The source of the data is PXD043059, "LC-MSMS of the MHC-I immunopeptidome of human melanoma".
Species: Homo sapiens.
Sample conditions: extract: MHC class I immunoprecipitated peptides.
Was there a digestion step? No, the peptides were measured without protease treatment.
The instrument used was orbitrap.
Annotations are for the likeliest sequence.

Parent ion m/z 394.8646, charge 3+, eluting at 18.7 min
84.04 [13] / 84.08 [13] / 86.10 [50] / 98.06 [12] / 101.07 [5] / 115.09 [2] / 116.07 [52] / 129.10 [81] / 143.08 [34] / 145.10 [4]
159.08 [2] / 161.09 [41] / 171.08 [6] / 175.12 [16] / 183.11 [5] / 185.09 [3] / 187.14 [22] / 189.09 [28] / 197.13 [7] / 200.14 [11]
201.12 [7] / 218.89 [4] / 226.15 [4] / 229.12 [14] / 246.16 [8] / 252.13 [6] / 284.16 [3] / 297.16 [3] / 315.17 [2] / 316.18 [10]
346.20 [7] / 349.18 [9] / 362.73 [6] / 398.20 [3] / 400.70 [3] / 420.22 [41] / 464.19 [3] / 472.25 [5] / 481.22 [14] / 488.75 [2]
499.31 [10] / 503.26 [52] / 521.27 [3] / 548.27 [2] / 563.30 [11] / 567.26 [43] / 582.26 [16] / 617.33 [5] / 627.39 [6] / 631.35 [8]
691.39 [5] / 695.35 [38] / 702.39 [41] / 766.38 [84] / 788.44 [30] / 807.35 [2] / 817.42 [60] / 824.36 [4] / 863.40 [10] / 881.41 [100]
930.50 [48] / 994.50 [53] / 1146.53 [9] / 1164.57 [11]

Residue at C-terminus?
Arginine, symbol R.

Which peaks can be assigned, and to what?
- y1, 175.12
- y3, 349.18
- y4, 420.22
- y5, 567.26
- y6, 695.35
- y7, 766.38
- y8, 881.41
- y9, 994.50
- y10++, 548.27
- b2, 189.09
- y5-CH4SO, 503.26
- y6-CH4SO, 631.35
- y7-CH4SO, 702.39
- y8-CH4SO, 817.42
- y8-H2O, 863.40
- y9-CH4SO, 930.50
- y9-H2O++, 488.75
- b2-H2O, 171.08
- b3-H2O, 284.16
- a2, 161.09
- internal-AS, 159.08
- internal-AK, 200.14
- internal-ID-CO, 201.12
- internal-ID, 229.12
- internal-DAK, 315.17
- immonium K-NH3, 84.08
- immonium L/I, 86.10

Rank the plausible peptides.
STIDAKM(ox)ASSR (very strong, 99%)

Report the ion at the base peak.
The peak at m/z 881.41 is assigned to y8, which represents the last 8 residues (DAKMASSR), charge 1+.

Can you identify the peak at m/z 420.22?
For m/z 420.22, the assignment is y4: the last 4 residues (ASSR), charge 1+.